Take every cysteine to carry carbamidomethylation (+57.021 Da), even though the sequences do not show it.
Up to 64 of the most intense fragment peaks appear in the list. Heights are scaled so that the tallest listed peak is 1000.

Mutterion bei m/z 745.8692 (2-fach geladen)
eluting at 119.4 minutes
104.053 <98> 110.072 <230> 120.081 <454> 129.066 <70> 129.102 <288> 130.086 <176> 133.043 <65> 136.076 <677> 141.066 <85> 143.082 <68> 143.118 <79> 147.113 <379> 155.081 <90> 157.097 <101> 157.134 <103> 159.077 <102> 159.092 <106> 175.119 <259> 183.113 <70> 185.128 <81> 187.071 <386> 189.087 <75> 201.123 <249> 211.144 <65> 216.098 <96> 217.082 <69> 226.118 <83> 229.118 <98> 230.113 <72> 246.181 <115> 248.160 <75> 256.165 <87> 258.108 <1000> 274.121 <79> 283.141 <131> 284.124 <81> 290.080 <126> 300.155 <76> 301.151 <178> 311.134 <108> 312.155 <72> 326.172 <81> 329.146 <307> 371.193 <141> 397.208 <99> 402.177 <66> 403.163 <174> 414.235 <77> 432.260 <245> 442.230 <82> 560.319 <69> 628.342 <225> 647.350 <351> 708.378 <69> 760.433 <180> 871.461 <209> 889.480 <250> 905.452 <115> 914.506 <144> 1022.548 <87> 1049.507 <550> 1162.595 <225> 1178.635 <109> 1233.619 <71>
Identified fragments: y1 +K 147.113, y2 +V 246.181, y3 +W 432.260, y4 +Q 560.319, y5 +S 647.350, y6 +L 760.433, y7 +E 889.480, y8 +C 1049.507, y9 +L 1162.595, y10 +A 1233.619, b2 +AD 187.071, b3 +A 258.108, b4 +A 329.146, b5 +L 442.230, y1-H2O 129.102, y1-NH3 130.086, y7-H2O 871.461, b4-H2O 311.134, a2 159.077, a3 230.113, a4 301.151, a5 414.235, int AA 143.082, int AL-CO 157.134, int LS-H2O 183.113, int AL 185.128, int LS 201.123, int SQ 216.098, int AAL 256.165, int LC 274.121, int CE 290.080, int DAAL 371.193, int SQW 402.177, int LCE 403.163, C(cam) immonium 133.043, W immonium 159.092
Assignment: ADAALCELSQWVK
ID confidence: confident
Mods: only the fixed ones; Formula: C65H103N17O21S; Mass error: +0.2 ppm; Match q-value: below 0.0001; Measured neutral mass: 1489.724 Da; Residues the ladder does not order: A1-D2

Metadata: Sample species: Dicentrarchus labrax. Liver protein extracted in urea/thiourea/CHAPS, 2-D cleanup, SP3 preparation, Trypsin/LysC digestion; nanoLC on 50 cm C18 EASY-Spray column coupled to Q Exactive, positive DDA top-10 HCD; TOP3 precursor-intensity label-free quantification. Experimental condition: material: liver; time: 85 days of feeding. The protease used was trypsin. The instrument was Q Exactive.